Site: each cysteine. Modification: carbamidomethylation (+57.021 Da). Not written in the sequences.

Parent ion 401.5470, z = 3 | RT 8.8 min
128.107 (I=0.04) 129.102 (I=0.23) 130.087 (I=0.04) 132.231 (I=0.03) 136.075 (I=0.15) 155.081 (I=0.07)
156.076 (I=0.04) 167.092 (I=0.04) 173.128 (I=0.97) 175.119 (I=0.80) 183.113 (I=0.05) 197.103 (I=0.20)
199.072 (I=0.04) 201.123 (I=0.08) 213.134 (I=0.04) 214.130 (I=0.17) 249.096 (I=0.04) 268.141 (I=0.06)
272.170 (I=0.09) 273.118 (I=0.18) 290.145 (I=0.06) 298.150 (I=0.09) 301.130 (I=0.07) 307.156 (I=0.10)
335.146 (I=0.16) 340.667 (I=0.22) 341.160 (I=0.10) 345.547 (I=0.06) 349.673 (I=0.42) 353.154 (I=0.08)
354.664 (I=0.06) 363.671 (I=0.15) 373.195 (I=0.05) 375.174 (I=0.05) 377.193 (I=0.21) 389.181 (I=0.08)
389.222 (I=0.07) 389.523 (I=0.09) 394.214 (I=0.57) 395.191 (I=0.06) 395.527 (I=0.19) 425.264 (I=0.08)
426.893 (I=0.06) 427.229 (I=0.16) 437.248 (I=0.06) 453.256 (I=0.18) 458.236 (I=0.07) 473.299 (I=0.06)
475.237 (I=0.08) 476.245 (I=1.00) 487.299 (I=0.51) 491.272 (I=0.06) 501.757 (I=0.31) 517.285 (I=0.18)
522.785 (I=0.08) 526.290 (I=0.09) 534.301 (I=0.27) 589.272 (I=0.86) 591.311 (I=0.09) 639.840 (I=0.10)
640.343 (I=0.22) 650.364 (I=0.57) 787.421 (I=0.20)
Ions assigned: [(175.119, "y1"), (272.170, "y2"), (487.299, "y4"), (650.364, "y5"), (787.421, "y6"), (394.214, "y6++"), (458.236, "y7++"), (501.757, "y8++"), (201.123, "b2"), (183.113, "b2-H2O"), (173.128, "a2"), (301.130, "HY internal"), (335.146, "SQH-H2O internal"), (353.154, "SQH internal"), (136.075, "imm(Y)")]
ID: SISQHYSKPR, very high, 99%
PTMs: none | Theoretical neutral mass: 1201.6204 Da | Precursor error: -1.0 ppm | Intensity explained: 40% | From protein: RNA polymerase II-associated factor 1 homolog (PAF1, Q8N7H5) | Position in protein: 189-198 | Organism: Homo sapiens | Order not fixed by the main ion series: S1-I2, S7-K8

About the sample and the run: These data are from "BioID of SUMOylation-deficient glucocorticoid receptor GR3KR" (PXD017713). Source organism: Homo sapiens. Recorded for this sample: strain: Flp-In 293 T-REx; material: cells; genotype: BirA*-GR3KR SUMOylation-deficient glucocorticoid receptor (K277,293,703R), tetracycline-inducible; treatment: vehicle (ethanol); time: 6 h; extract: Strep-Tactin biotin pull-down. Digestion protease: trypsin. The instrument in this experiment was LTQ Orbitrap Elite; ions were fragmented by HCD.